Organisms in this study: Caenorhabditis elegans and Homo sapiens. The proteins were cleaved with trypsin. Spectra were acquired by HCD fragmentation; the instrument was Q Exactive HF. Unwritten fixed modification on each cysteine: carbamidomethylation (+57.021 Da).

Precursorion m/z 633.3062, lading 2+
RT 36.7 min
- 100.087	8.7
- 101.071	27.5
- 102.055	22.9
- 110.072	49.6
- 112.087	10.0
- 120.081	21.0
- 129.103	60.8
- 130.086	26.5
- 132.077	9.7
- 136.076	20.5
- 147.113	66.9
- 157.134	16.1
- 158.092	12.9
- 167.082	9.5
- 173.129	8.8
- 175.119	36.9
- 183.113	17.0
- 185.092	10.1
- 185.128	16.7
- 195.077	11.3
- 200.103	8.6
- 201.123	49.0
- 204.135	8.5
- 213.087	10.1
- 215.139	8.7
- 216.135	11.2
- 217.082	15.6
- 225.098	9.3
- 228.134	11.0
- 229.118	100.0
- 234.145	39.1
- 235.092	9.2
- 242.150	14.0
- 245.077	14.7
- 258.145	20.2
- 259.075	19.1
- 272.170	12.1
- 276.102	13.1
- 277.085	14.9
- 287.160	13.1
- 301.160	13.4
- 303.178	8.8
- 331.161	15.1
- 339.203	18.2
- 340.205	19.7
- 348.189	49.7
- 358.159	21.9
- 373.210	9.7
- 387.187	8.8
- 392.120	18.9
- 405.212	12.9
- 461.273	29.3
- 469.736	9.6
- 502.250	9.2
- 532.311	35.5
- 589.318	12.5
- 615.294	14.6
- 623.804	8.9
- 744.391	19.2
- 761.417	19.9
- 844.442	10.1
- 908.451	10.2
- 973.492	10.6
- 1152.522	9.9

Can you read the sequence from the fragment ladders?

Precursor m/z 633.3062 at 2+ works out to 1264.598 Da neutral mass.

y series, read from the C-terminus, starting from water plus a proton (19.018):
y1 147.113: +128.095 = K
y2 234.145: +87.032 = S
y3 348.189: +114.044 = N
y4 461.273: +113.084 = L/I
y5 532.311: +71.038 = A
y7 761.417: +229.106 = a mass that would fit Q + T
y8 908.451: +147.034 = M(+15.99)
y10 1152.522: +244.071 = a mass that would fit D + E, or M(+15.99) + P
Delta (MH+ - last y): 113.08 = L/I

b series | from N-terminus | start H+ (1.007):
b2 229.118: +228.111 = a mass that would fit D + L/I, or E + V, or M + P
b3 358.159: +129.041 = E

From b 229.118, y 1152.522 and the neutral mass: 115.03 = D

So far the sequence reads LDEM[Oxidation](229.106 Da)ALNSK, with masses in place of the unread parts. Leu and Ile weigh the same, so both are written L.

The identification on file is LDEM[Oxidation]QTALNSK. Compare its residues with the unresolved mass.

QT weighs 229.106, for the gap of 229.106.
Calculated mass 1264.597 Da; observed 1264.598 Da.

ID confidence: very high, 99%
Ions assigned: y1 = 147.113, y2 = 234.145, y3 = 348.189, y4 = 461.273, y5 = 532.311, y7 = 761.417, y8 = 908.451, y10 = 1152.522, b2 = 229.118, b3 = 358.159, y1-H2O = 129.103, y1-NH3 = 130.086, y2-H2O = 216.135, y3-NH3 = 331.161, y5-NH3^2 = 258.145, y7-NH3 = 744.391, y9-CH4SO = 973.492, a2 = 201.123, internal AL-CO = 157.134, internal AL = 185.128, internal DE-CO = 217.082, internal LN = 228.134, internal DE = 245.077, internal EM[Oxidation]-H2O = 259.075, internal M[Oxidation]Q = 276.102, internal EM[Oxidation] = 277.085, Imm-Q = 101.071, Imm-E = 102.055